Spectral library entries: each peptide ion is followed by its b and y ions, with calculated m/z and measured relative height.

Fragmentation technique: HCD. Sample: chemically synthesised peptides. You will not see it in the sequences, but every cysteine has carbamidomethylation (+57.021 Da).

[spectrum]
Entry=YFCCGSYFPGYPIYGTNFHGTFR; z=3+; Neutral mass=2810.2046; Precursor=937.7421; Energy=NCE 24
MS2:
{175.119, 2} <y1>
{309.161, 1} <y5^2>
{311.139, 11} <b2>
{322.187, 1} <y2>
{382.696, 1} <y6^2>
{423.235, 1} <y3>
{439.717, 1} <y7^2>
{471.170, 18} <b3>
{480.257, 6} <y4>
{490.241, 1} <y8^2>
{518.752, 4} <y9^2>
{600.283, 11} <y10^2>
{617.315, 4} <y5>
{631.200, 3} <b4>
{656.825, 1} <y11^2>
{688.222, 3} <b5>
{705.352, 50} <y12^2>
{764.384, 3} <y6>
{775.254, 10} <b6>
{786.883, 5} <y13^2>
{815.394, 4} <y14^2>
{863.920, 100} <y15^2>
{878.427, 3} <y7>
{937.455, 43} <y16^2>
{938.317, 4} <b7>
{979.474, 3} <y8>
{1018.986, 14} <y17^2>
{1036.496, 15} <y9>
{1062.502, 7} <y18^2>
{1085.385, 10} <b8>
{1091.013, 21} <y19^2>
{1171.028, 19} <y20^2>
{1199.559, 12} <y10>
{1239.460, 4} <b10>
{1251.044, 12} <y21^2>
{1312.643, 2} <y11>
{1324.578, 1} <y22^2>
{1402.523, 6} <b11>
{1409.696, 21} <y12>
{1572.759, 1} <y13>
{1612.660, 1} <b13>
{1629.781, 1} <y14>
{1726.834, 5} <y15>

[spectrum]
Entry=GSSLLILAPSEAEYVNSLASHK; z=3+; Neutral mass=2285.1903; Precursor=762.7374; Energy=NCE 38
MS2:
{145.061, 11} <b2>
{147.113, 43} <y1>
{232.093, 23} <b3>
{284.172, 60} <y2>
{345.177, 55} <b4>
{371.204, 65} <y3>
{442.241, 61} <y4>
{458.261, 53} <b5>
{555.325, 30} <y5>
{571.345, 13} <b6>
{642.357, 44} <y6>
{717.847, 10} <y13^2>
{756.400, 100} <y7>
{766.373, 89} <y14^2>
{801.892, 15} <y15^2>
{855.468, 60} <y8>
{1018.532, 78} <y9>
{1147.574, 43} <y10>
{1218.611, 57} <y11>
{1347.654, 22} <y12>
{1434.686, 32} <y13>
{1531.739, 43} <y14>
{1602.776, 11} <y15>

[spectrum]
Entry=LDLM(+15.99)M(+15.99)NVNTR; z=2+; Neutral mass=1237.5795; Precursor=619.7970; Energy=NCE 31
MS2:
{175.119, 14} <y1>
{229.118, 41} <b2>
{276.167, 20} <y2>
{342.202, 30} <b3>
{375.682, 4} <y6^2>
{390.210, 72} <y3>
{449.199, 62} <y7^2>
{489.278, 23} <y4>
{505.742, 67} <y8^2>
{563.255, 7} <y9^2>
{603.321, 68} <y5>
{636.273, 4} <b5>
{750.356, 100} <y6>
{849.384, 5} <b7>
{897.392, 47} <y7>
{1010.476, 15} <y8>
{1125.503, 15} <y9>

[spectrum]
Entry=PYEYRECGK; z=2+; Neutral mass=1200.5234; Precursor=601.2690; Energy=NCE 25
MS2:
{147.113, 47} <y1>
{204.134, 18} <y2>
{261.123, 100} <b2>
{364.165, 14} <y3>
{390.166, 51} <b3>
{552.743, 21} <y8^2>
{812.372, 59} <y6>
{941.415, 100} <y7>
{1104.478, 75} <y8>

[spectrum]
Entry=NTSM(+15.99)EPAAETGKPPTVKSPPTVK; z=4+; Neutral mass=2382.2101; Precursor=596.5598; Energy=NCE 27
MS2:
{147.113, 6} <y1>
{216.098, 51} <b2>
{303.130, 4} <b3>
{378.734, 6} <y7^2>
{479.621, 7} <y14^3>
{522.635, 4} <y15^3>
{541.334, 11} <y5>
{546.314, 8} <y16^3>
{569.993, 4} <y17^3>
{575.845, 32} <y11^2>
{579.208, 7} <b5>
{602.344, 80} <y18^3>
{628.366, 13} <y6>
{639.893, 4} <y12^2>
{645.358, 25} <y19^3>
{668.403, 14} <y13^2>
{694.370, 45} <y20^3>
{718.927, 34} <y14^2>
{723.380, 100} <y21^3>
{746.375, 15} <b22^3>
{747.298, 4} <b7>
{756.461, 4} <y7>
{757.063, 4} <y22^3>
{783.448, 17} <y15^2>
{818.967, 15} <y16^2>
{854.486, 6} <y17^2>
{903.012, 67} <y18^2>
{967.533, 16} <y19^2>
{1150.683, 7} <y11>

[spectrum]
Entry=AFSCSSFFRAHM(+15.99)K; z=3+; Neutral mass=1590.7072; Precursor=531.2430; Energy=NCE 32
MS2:
{147.113, 18} <y1>
{219.113, 28} <b2>
{294.148, 13} <y2>
{306.145, 5} <b3>
{329.676, 3} <y5^2>
{403.211, 3} <y6^2>
{431.207, 4} <y3>
{476.745, 3} <y7^2>
{502.244, 4} <y4>
{520.261, 7} <y8^2>
{563.777, 26} <y9^2>
{643.792, 27} <y10^2>
{658.345, 15} <y5>
{687.308, 100} <y11^2>
{760.842, 6} <y12^2>
{805.414, 9} <y6>
{952.482, 2} <y7>
{1039.514, 5} <y8>
{1126.546, 8} <y9>

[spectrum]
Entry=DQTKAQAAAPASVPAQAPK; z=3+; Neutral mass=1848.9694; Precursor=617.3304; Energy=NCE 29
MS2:
{147.113, 2} <y1>
{244.093, 8} <b2>
{244.166, 9} <y2>
{306.179, 11} <y6^2>
{315.203, 4} <y3>
{336.669, 2} <b6^2>
{345.140, 2} <b3>
{355.713, 1} <y7^2>
{372.188, 16} <b7^2>
{407.706, 18} <b8^2>
{443.225, 8} <b9^2>
{473.235, 1} <b4>
{483.274, 74} <y10^2>
{491.751, 5} <b10^2>
{514.298, 3} <y5>
{518.793, 5} <y11^2>
{527.270, 3} <b11^2>
{544.273, 3} <b5>
{570.786, 2} <b12^2>
{611.351, 100} <y6>
{672.331, 4} <b6>
{704.365, 2} <b15^2>
{710.420, 8} <y7>
{743.368, 12} <b7>
{797.452, 30} <y8>
{803.949, 2} <y17^2>
{814.405, 18} <b8>
{852.439, 1} <b18^2>
{868.489, 17} <y9>
{885.442, 45} <b9>
{965.541, 42} <y10>
{1036.579, 3} <y11>
{1053.532, 1} <b11>
{1140.564, 1} <b12>
{1239.633, 1} <b13>

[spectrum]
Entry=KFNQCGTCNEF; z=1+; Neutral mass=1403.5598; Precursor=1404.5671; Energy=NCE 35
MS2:
{276.171, 19} <b2>
{518.272, 79} <b4>
{569.202, 30} <y4>
{678.303, 100} <b5>
{727.272, 22} <y6>
{735.324, 48} <b6>
{836.372, 83} <b7>
{887.302, 55} <y7>
{996.403, 59} <b8>
{1015.361, 21} <y8>
{1110.446, 97} <b9>
{1129.404, 16} <y9>
{1239.488, 71} <b10>

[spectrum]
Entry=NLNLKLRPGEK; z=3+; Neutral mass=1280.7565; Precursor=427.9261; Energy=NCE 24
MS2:
{147.113, 6} <y1>
{228.134, 14} <b2>
{293.669, 1} <y5^2>
{342.177, 2} <b3>
{350.211, 5} <y6^2>
{414.259, 7} <y7^2>
{426.774, 2} <b7^2>
{430.230, 7} <y4>
{455.261, 1} <b4>
{470.801, 14} <y8^2>
{527.822, 100} <y9^2>
{568.333, 11} <b10^2>
{584.364, 30} <y10^2>
{586.331, 3} <y5>
{699.415, 8} <y6>
{827.510, 4} <y7>

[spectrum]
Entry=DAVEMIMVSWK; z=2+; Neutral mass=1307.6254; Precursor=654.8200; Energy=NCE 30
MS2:
{147.113, 9} <y1>
{187.071, 66} <b2>
{286.140, 38} <b3>
{333.192, 16} <y2>
{415.182, 21} <b4>
{420.224, 45} <y3>
{519.293, 22} <y4>
{546.223, 10} <b5>
{561.788, 3} <y9^2>
{650.333, 44} <y5>
{659.307, 7} <b6>
{763.417, 46} <y6>
{790.347, 3} <b7>
{894.458, 72} <y7>
{1023.500, 100} <y8>
{1122.569, 18} <y9>

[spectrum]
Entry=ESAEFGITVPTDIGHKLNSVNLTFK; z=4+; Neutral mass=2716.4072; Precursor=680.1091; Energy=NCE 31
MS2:
{147.113, 5} <y1>
{217.082, 3} <b2>
{288.119, 3} <b3>
{294.181, 7} <y2>
{395.229, 6} <y3>
{417.162, 4} <b4>
{508.313, 2} <y4>
{562.977, 1} <y15^3>
{564.230, 2} <b5>
{582.343, 2} <y10^2>
{595.328, 46} <y16^3>
{622.356, 5} <y5>
{628.351, 3} <y17^3>
{650.872, 3} <y11^2>
{679.383, 7} <y12^2>
{721.424, 2} <y6>
{734.336, 3} <b7>
{735.925, 10} <y13^2>
{793.438, 12} <y14^2>
{808.456, 3} <y7>
{835.383, 3} <b8>
{841.923, 1} <b16^2>
{843.962, 10} <y15^2>
{892.489, 100} <y16^2>
{898.465, 1} <b17^2>
{922.499, 6} <y8>
{942.023, 7} <y17^2>
{955.486, 1} <b18^2>
{992.547, 14} <y18^2>
{1035.583, 6} <y9>
{1077.599, 2} <y20^2>
{1163.678, 4} <y10>
{1300.737, 2} <y11>
{1357.759, 2} <y12>

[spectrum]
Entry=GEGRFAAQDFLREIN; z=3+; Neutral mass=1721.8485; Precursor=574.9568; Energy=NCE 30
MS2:
{133.061, 76} <y1>
{187.071, 18} <b2>
{244.093, 8} <b3>
{246.145, 4} <y2>
{309.653, 3} <b6^2>
{345.172, 13} <b7^2>
{396.224, 4} <y6^2>
{400.194, 14} <b4>
{409.201, 9} <b8^2>
{466.715, 16} <b9^2>
{531.289, 32} <y4>
{540.249, 2} <b10^2>
{547.262, 5} <b5>
{618.299, 34} <b6>
{644.373, 58} <y5>
{662.338, 4} <y11^2>
{674.841, 11} <b12^2>
{689.337, 52} <b7>
{739.363, 100} <b13^2>
{768.900, 25} <y13^2>
{791.441, 39} <y6>
{795.905, 57} <b14^2>
{817.395, 13} <b8>
{906.468, 53} <y7>
{932.422, 31} <b9>
{1034.526, 5} <y8>
{1079.490, 4} <b10>

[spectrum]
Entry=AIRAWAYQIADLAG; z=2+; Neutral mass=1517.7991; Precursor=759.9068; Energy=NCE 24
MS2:
{147.076, 4} <y2>
{185.128, 5} <b2>
{260.160, 6} <y3>
{341.230, 4} <b3>
{375.187, 3} <y4>
{412.267, 3} <b4>
{416.727, 1} <b7^2>
{446.225, 4} <y5>
{480.756, 22} <b8^2>
{537.298, 35} <b9^2>
{559.309, 3} <y6>
{572.817, 17} <b10^2>
{598.346, 9} <b5>
{630.330, 100} <b11^2>
{669.383, 12} <b6>
{686.872, 31} <b12^2>
{687.367, 18} <y7>
{722.391, 18} <b13^2>
{832.446, 13} <b7>
{850.430, 1} <y8>
{960.505, 25} <b8>
{1073.589, 15} <b9>
{1144.626, 9} <b10>
{1259.653, 33} <b11>
{1372.737, 3} <b12>